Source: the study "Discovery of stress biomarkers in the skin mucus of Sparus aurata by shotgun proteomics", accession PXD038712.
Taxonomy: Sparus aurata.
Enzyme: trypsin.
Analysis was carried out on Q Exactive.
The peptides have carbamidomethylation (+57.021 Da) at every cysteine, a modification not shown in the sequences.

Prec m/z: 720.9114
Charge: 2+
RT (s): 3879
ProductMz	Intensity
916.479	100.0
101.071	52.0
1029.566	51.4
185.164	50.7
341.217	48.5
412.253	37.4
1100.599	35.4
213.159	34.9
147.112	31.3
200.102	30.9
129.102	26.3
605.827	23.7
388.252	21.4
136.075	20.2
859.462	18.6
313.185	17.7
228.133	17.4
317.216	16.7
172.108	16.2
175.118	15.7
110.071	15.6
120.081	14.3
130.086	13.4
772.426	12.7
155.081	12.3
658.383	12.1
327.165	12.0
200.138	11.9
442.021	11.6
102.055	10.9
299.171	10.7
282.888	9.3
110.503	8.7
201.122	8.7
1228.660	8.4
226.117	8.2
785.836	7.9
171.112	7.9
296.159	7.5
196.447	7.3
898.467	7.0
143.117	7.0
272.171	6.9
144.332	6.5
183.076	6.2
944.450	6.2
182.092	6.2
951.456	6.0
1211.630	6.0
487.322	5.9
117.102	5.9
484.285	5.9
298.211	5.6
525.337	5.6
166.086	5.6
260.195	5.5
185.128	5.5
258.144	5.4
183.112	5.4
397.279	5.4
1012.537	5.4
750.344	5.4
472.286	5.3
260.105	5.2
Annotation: 147.112 (y1); 260.195 (y2); 317.216 (y3); 388.252 (y4); 487.322 (y5); 658.383 (y7); 772.426 (y8); 859.462 (y9); 916.479 (y10); 1029.566 (y11); 1100.599 (y12); 1228.660 (y13); 213.159 (b2); 341.217 (b3); 412.253 (b4); 525.337 (b5); 129.102 (y1-18); 130.086 (y1-17); 898.467 (y10-18); 1012.537 (y11-17); 1211.630 (y13-17); 605.827 (y13-18^2+); 185.164 (a2); 143.117 (internal LG-28); 171.112 (internal LG); 172.108 (internal QA-28); 185.128 (internal AL); 200.102 (internal QA); 200.138 (internal VQ-28); 228.133 (internal VQ); 258.144 (internal LGS); 299.171 (internal VQA); 313.185 (internal QAL); 101.071 (imm(Q))
Best candidate: LVQALGSNGNVAGIK
Confidence: confident
Modifications: none; Elemental formula: C62H109N19O20; Calculated monoisotopic mass: 1439.8096 Da; Error: -1.0 ppm; Protein match: Leucine rich pentatricopeptide repeat containing (LRPPRC, A0A671YBL8); Residues: 1189-1203; Species: Sparus aurata